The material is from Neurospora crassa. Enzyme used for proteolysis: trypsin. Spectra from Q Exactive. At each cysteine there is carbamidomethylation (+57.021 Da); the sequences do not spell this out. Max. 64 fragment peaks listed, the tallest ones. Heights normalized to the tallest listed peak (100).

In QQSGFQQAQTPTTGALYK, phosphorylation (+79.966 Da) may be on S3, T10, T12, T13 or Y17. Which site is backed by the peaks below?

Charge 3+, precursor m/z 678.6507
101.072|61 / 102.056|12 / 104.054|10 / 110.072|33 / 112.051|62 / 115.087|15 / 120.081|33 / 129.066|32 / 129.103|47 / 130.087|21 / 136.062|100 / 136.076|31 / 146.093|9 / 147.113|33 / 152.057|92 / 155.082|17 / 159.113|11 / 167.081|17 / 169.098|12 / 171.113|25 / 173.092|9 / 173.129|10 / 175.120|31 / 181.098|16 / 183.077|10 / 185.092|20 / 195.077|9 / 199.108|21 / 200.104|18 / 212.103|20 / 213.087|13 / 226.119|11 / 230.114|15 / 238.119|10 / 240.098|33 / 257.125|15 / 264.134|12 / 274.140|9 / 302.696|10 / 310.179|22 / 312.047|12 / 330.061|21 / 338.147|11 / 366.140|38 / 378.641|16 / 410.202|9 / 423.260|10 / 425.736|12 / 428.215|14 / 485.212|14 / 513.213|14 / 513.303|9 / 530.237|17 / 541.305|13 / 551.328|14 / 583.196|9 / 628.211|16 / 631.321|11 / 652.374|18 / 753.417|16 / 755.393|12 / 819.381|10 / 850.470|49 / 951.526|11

The ions b(5) at 628.211 and y(9) at 951.526 fit S3 and not T10. Putting the modification on S3 matches b(5) at 628.211, y(7) at 753.417 and y(8) at 850.470; putting it on T12 does not. Ion evidence (y(6) at 652.374, y(7) at 753.417 and y(8) at 850.470) fits S3, not T13. The peptide is QQS(ph)GFQQAQTPTTGALYK; the site is S3.

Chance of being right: 0.98
Fragment ions: 101.072 is a(1) | 120.081 is immonium F | 129.103 is y(1)-H2O | 130.087 is y(1)-NH3 | 136.076 is immonium Y | 147.113 is y(1) | 212.103 is int. TGA-H2O | 230.114 is int. TGA | 240.098 is b(2)-NH3 | 257.125 is b(2) | 310.179 is y(2) | 423.260 is y(3) | 425.736 is y(8)^2 | 428.215 is int. QTPT | 530.237 is b(5)-H3PO4 | 551.328 is y(5) | 628.211 is b(5) | 631.321 is y(12)-NH3^2 | 652.374 is y(6) | 753.417 is y(7) | 850.470 is y(8) | 951.526 is y(9)